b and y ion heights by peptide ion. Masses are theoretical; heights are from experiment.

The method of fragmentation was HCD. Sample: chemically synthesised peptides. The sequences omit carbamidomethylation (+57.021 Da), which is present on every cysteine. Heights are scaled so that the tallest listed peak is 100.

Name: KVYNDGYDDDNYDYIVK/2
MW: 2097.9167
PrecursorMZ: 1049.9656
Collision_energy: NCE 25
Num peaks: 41
147.1128 50 y1
228.1707 24 b2
246.1812 85 y2
359.2653 38 y3
391.2340 26 b3
505.2769 10 b4
522.3286 83 y4
620.3038 100 b5
637.3555 20 y5
650.2598 2 b11++
677.3253 7 b6
731.7915 6 b12++
789.3050 46 b13++
797.8308 3 y13++
800.4189 10 y6
840.3887 26 b7
854.8523 4 y14++
870.8366 34 b14++
914.4618 40 y7
927.3787 19 b15++
936.3840 43 y15++
955.4156 39 b8
976.9129 8 b16++
985.9182 7 y16++
1029.4888 40 y8
1070.4425 35 b9
1144.5157 39 y9
1185.4695 26 b10
1259.5426 39 y10
1299.5125 10 b11
1422.6060 13 y11
1462.5757 10 b12
1479.6274 74 y12
1577.6027 47 b13
1594.6544 21 y13
1708.6973 21 y14
1740.6660 23 b14
1853.7501 28 b15
1871.7606 22 y15
1952.8185 13 b16
1970.8291 6 y16

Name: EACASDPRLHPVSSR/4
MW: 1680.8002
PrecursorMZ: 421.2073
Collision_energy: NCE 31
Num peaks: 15
175.1190 5 y1
201.0870 1 b2
262.1510 1 y2
273.1557 69 y5++
349.1830 38 y3
350.2052 100 y9+++
361.1176 3 b3
417.5582 2 y11+++
441.2372 14 y12+++
448.2514 23 y4
494.5808 4 y13+++
524.8041 74 y9++
545.3042 26 y5
625.8336 5 y11++
661.3522 4 y12++

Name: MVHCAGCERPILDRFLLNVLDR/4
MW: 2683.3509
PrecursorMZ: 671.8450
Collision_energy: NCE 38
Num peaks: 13
175.1190 57 y1
368.1751 15 b3
573.3431 22 y9++
616.3413 9 y5
696.0457 21 y17+++
719.7247 41 y18+++
761.3834 10 b19+++
773.0683 100 y19+++
792.4670 11 y13++
818.7546 40 y20+++
851.7774 8 y21+++
989.5778 5 y8
1141.5714 6 b19++

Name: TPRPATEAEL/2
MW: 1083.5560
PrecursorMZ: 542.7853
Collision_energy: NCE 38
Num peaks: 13
132.1019 31 y1
199.1077 2 b2
261.1445 2 y2
262.1530 2 b5++
312.6768 3 b6++
355.2088 8 b3
377.1981 7 b7++
412.7167 1 b8++
523.2987 10 b5
624.3464 18 b6
753.3890 100 b7
824.4261 49 b8
953.4687 27 b9

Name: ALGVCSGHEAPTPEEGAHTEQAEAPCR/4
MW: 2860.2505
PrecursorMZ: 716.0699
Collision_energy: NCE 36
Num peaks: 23
175.1190 11 y1
185.1284 49 b2
242.1499 24 b3
432.2024 36 y3
503.2395 42 y4
590.7744 13 b12++
599.7671 21 y10++
632.2820 12 y5
663.7964 8 y12++
703.3192 31 y6
728.3177 22 y13++
831.3777 37 y7
832.3727 39 b17++
841.3654 100 y15++
893.0504 19 y25+++
911.4040 9 b9
940.4156 28 y17++
960.4203 45 y8
982.4411 8 b10
1061.4680 75 y9
1198.5270 31 y10
1326.5856 9 y12
1681.7235 8 y15

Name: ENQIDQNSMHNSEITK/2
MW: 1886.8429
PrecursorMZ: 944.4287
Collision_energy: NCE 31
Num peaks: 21
147.1128 20 y1
244.0928 36 b2
248.1605 88 y2
361.2445 23 y3
372.1514 100 b3
485.2354 16 b4
490.2871 13 y4
577.3192 18 y5
600.2624 5 b5
691.3621 40 y6
702.3146 8 y12++
758.8566 19 y13++
828.4210 57 y7
871.3759 5 b15++
959.4615 27 y8
1046.4935 44 y9
1160.5365 35 y10
1197.4954 7 b10
1288.5950 25 y11
1403.6219 72 y12
1516.7061 17 y13

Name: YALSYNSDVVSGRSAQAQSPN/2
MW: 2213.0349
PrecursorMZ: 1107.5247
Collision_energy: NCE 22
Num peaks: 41
133.0608 1 y1
230.1135 83 y2
235.1077 2 b2
317.1456 79 y3
348.1918 2 b3
435.2238 5 b4
445.2041 18 y4
516.2413 28 y5
598.2871 4 b5
644.2998 12 y6
712.3301 4 b6
715.3369 4 y7
799.3621 2 b7
802.3690 8 y8
849.9077 3 b16++
885.4263 6 b17++
890.4164 7 y17++
914.3890 9 b8
933.9325 18 y18++
949.4556 48 b18++
958.4701 4 y9
990.4745 21 y19++
992.9716 100 b19++
1013.4575 14 b9
1015.4915 23 y10
1041.4979 9 b20++
1102.5236 52 y11
1112.5259 23 b10
1199.5579 9 b11
1201.5920 29 y12
1300.6604 7 y13
1412.6804 6 b13
1415.6874 3 y14
1499.7125 1 b14
1502.7194 5 y15
1570.7496 5 b15
1616.7623 6 y16
1698.8082 9 b16
1769.8453 3 b17
1897.9039 5 b18
1984.9359 5 b19

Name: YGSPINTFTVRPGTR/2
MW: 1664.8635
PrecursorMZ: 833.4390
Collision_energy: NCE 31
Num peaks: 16
175.1190 50 y1
221.0921 8 b2
308.1241 7 b3
430.2408 95 y4
517.7907 5 y9++
518.2609 5 b5
574.8122 15 y10++
632.3038 5 b6
679.8806 100 y12++
723.3966 30 y13++
751.9073 21 y14++
786.4581 6 y7
933.5265 13 y8
1034.5741 9 y9
1236.6372 48 b11
1491.7590 15 b14

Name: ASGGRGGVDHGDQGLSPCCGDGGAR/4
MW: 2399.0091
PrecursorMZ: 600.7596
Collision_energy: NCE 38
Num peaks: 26
159.0764 5 b2
175.1190 12 y1
303.1775 4 y3
346.6427 3 y7++
360.1990 67 y4
398.8464 3 b13+++
417.8535 2 b14+++
426.6580 3 y8++
429.2205 4 b5
447.7125 7 b10++
475.2259 7 y5
532.2474 53 y6
533.7367 35 b12++
543.2634 3 b7
597.7659 32 b13++
626.2767 100 b14++
642.3318 6 b8
682.8187 26 b15++
692.2781 76 y7
726.3347 26 b16++
757.3588 34 b9
852.3087 33 y8
894.4177 17 b10
949.3615 26 y9
1066.4661 10 b12
1194.5247 2 b13

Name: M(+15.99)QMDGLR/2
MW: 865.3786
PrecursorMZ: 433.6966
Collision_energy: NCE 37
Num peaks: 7
175.1190 57 y1
276.1013 7 b2
288.2030 7 y2
345.2245 100 y3
460.2514 43 y4
591.2919 48 y5
719.3505 13 y6

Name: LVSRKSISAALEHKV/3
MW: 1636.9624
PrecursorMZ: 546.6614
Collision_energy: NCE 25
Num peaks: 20
118.0863 37 y1
213.1598 41 b2
246.1812 69 y2
313.1870 67 y5++
383.2401 38 y3
392.7556 40 b7++
427.7402 34 y8++
436.2716 26 b8++
471.7902 26 b9++
507.3087 31 b10++
512.2827 37 y4
563.8508 26 b11++
625.3668 40 y5
628.3721 50 b12++
696.4039 49 y6
696.9016 56 b13++
713.4122 100 y13++
762.9465 19 y14++
767.4410 31 y7
854.4730 54 y8

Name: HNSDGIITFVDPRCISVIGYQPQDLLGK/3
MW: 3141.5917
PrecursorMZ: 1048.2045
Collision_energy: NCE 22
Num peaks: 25
204.1343 2 y2
252.1091 8 b2
317.2183 1 y3
430.3024 3 y4
454.1681 3 b4
624.2736 3 b6
737.3577 4 b7
770.4407 5 y7
838.4053 1 b8
898.4993 2 y8
956.4727 3 b17++
972.5222 100 y17++
1084.5422 2 b10
1118.5841 2 y10
1123.0571 2 b20++
1153.1041 3 y20++
1187.0864 6 b21++
1199.5691 49 b11
1203.6279 4 y21++
1260.1699 4 y22++
1345.2228 2 y24++
1357.1555 3 b24++
1446.2522 5 y26++
1470.2396 1 b26++
1503.2737 4 y27++

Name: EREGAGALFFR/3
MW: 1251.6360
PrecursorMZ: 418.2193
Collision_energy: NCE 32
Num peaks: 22
175.1190 23 y1
235.1315 3 y3++
236.6112 1 b4++
272.1297 1 b5++
286.1510 3 b2
291.6736 2 y4++
300.6404 1 b6++
322.1874 34 y2
336.1590 1 b7++
415.1936 2 b3
469.2558 100 y3
472.2150 9 b4
543.2521 7 b5
562.3040 1 y10++
582.3398 34 y4
600.2736 42 b6
653.3770 3 y5
671.3107 45 b7
710.3984 6 y6
781.4355 1 y7
784.3948 5 b8
931.4632 1 b9